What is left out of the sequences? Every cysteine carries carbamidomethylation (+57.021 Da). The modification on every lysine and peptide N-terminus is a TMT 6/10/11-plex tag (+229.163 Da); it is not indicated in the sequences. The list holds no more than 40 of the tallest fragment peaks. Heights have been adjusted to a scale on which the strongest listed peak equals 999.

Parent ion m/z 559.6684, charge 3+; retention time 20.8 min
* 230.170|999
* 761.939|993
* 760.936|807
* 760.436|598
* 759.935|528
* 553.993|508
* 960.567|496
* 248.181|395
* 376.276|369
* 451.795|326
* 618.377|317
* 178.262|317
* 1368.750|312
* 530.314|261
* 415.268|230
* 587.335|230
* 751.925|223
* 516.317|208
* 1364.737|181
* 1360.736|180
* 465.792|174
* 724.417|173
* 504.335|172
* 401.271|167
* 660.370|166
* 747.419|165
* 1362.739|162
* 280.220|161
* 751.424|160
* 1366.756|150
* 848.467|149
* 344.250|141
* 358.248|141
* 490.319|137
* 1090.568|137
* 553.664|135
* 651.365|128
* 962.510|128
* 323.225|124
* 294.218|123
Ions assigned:
376.276 → y1+ +K
504.335 → y2+ +Q
618.377 → y3+ +N
747.419 → y4+ +E
848.467 → y5+ +T
962.510 → y6+ +N
1090.568 → y7+ +Q
294.218 → b1++ +K
358.248 → b2++ +Q
415.268 → b3++ +N
465.792 → b4++ +T
530.314 → b5++ +E
587.335 → b6++ +N
651.365 → b7++ +Q
553.664 → precursor-H2O+++
553.993 → precursor-NH3+++
230.170 → whole tag
Proposed sequence: KQNTENQK (prob. 0.99)
Calculated mass: 1675.9826 Da
Error: +0.5 ppm
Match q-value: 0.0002
Measured neutral mass: 1675.983 Da
Order taken from the database: none

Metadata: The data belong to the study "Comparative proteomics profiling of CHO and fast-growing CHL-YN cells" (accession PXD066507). The sample under study is from Cricetulus griseus. Recorded for this sample: tmt channels: CHO-K1-IgG cells, CHL-YN-IgG cells, lung tissue (triplicates); fraction: 12. Protein digestion was performed with trypsin. Instrument: Orbitrap Fusion Lumos (fragmentation by HCD).